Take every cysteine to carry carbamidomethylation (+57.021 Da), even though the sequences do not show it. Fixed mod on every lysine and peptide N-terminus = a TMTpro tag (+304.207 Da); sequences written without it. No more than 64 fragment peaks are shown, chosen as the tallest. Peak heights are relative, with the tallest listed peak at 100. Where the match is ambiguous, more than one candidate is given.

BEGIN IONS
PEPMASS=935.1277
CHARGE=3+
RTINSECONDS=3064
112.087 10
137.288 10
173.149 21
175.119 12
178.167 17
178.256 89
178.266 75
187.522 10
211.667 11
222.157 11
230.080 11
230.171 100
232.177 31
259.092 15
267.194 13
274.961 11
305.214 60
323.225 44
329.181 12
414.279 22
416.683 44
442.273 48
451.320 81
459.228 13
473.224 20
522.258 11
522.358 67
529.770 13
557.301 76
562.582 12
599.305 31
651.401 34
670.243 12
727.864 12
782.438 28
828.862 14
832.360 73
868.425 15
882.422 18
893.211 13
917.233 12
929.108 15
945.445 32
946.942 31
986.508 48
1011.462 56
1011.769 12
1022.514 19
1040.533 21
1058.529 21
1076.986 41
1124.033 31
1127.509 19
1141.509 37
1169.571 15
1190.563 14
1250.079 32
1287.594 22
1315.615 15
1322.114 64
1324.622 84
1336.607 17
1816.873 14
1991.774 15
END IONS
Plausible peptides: {"HDCDLLREQYEEEMEAK": "99%"}
Modified residues: only the fixed ones; Formula: C106[13C]14H189N27[15N]4O41S2; Bonds covered: 12 of 16; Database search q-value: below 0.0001; Protein: Myosin-6 (Myh6, Q02566); Residues: 1340-1356; Precursor neutral mass: 2802.361 Da
Assigned peaks:
112.087	Imm-R-NH3
259.092	EE internal
305.214	whole tag
414.279	a1
416.683	b4 2+
442.273	b1
451.320	y1
473.224	b5 2+
522.358	y2
529.770	b6 2+
557.301	b2
599.305	b7-NH3 2+
651.401	y3
782.438	y4
832.360	b4
882.422	b11 2+
945.445	b5
946.942	b12 2+
986.508	y13 2+
1011.462	b13 2+
1022.514	y6-H2O
1040.533	y6
1058.529	b6
1076.986	b14 2+
1124.033	y15 2+
1141.509	b15 2+
1169.571	y7
1315.615	y8-NH3

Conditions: The sample material stems from Mus musculus. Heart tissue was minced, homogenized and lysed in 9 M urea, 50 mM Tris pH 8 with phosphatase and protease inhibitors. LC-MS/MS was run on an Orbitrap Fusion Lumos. Sample details: material: heart. The digestion used trypsin. Instrument used: Orbitrap Fusion Lumos. Fragmentation used: HCD.